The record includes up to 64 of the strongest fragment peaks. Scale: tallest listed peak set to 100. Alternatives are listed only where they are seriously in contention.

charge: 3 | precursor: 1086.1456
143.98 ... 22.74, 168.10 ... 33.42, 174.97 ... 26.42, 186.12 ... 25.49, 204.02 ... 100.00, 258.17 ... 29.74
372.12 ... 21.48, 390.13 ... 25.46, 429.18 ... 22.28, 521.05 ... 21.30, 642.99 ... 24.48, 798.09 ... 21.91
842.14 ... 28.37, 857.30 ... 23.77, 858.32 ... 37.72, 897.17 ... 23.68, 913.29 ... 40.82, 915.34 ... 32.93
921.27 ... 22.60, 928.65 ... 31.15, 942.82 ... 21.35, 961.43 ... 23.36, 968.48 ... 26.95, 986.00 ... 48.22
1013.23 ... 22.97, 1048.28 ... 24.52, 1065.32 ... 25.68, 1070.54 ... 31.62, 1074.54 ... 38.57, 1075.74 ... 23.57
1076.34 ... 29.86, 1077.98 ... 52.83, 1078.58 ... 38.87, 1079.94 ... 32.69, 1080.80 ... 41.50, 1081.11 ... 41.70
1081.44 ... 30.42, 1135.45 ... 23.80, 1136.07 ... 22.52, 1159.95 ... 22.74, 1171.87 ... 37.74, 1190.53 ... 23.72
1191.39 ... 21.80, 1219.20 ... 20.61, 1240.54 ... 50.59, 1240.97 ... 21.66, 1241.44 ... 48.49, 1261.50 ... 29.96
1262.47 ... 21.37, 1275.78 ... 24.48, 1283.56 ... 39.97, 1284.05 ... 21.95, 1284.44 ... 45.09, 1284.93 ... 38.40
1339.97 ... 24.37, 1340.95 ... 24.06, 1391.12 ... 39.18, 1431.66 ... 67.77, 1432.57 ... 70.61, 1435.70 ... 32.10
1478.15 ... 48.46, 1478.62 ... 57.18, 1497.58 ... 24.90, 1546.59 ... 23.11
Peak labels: 521.05 = y(5), 961.43 = y(8), 1190.53 = y(10), 1261.50 = y(11), 1431.66 = y(13), 1546.59 = y(14), 921.27 = y(16)++, 1171.87 = y(21)++, 1283.56 = y(23)++, 1339.97 = y(24)++, 390.13 = b(4), 915.34 = b(9), 913.29 = b(17)++, 372.12 = b(4)-H2O, 174.97 = b(2) or y(1), 1191.39 = y(10) isotope, 1262.47 = y(11) isotope, 1432.57 = y(13) isotope
Possible identities:
1) SSQSSTLSHSNRGSMYDGLADNYNYGTTSR (confidence 0.99)
Mods: none
Formula: C132H202N42O53S
Monoisotopic mass: 3255.4123 Da
Error: +0.8 ppm
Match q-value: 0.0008

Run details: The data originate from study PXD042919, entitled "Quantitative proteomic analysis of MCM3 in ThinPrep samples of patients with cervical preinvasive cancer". Species of origin: Homo sapiens. Recorded for this sample: material: cervical cytology cells (ThinPrep liquid-based sample); method: Orbitrap Fusion Lumos, DDA. Cleaved with trypsin. The fragment scans are low resolution (about ±0.5 m/z).